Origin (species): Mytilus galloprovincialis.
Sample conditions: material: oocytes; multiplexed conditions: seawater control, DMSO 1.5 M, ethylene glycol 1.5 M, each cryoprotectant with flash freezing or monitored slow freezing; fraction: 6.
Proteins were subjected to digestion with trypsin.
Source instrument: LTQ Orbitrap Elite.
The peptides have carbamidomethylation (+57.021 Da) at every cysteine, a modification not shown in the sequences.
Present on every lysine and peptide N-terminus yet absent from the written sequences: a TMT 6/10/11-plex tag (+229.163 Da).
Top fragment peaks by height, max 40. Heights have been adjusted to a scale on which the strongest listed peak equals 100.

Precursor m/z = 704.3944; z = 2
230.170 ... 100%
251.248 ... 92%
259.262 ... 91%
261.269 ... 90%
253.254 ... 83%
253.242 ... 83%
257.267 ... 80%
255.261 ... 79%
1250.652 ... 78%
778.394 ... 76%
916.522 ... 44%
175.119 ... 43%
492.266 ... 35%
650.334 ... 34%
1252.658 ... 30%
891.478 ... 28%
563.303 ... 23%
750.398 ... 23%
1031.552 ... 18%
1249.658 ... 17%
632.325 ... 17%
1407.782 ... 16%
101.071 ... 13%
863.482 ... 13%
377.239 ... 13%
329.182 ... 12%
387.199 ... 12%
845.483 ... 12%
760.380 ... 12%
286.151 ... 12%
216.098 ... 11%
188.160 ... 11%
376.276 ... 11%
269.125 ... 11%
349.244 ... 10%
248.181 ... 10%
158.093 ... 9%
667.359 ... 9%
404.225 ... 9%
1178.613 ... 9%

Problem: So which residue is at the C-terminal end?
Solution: Arginine [R].

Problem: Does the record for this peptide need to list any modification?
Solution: Yes. Present: deamidation on N2.

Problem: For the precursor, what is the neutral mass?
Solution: 1406.774 Da; that is (m/z − 1.00728) times 2.

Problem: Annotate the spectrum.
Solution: {"230.17": "intact tag", "778.39": "b5", "916.52": "y8", "175.12": "y1", "492.27": "b2", "650.33": "b4", "891.48": "b6", "563.30": "b3", "750.40": "a5", "1031.55": "y9", "632.33": "b4-H2O", "1407.78": "precursor", "101.07": "imm. Q", "863.48": "a6", "377.24": "b1", "329.18": "int SQL", "387.20": "y3-NH3", "845.48": "y7", "760.38": "b5-H2O", "286.15": "y2-NH3", "349.24": "a1", "158.09": "y1-NH3", "404.23": "y3"}

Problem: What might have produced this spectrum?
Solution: FN(deam)ASQLITQR
P(correct): 99%

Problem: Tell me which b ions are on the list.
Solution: b1, b2, b3, b4, b5 and b6.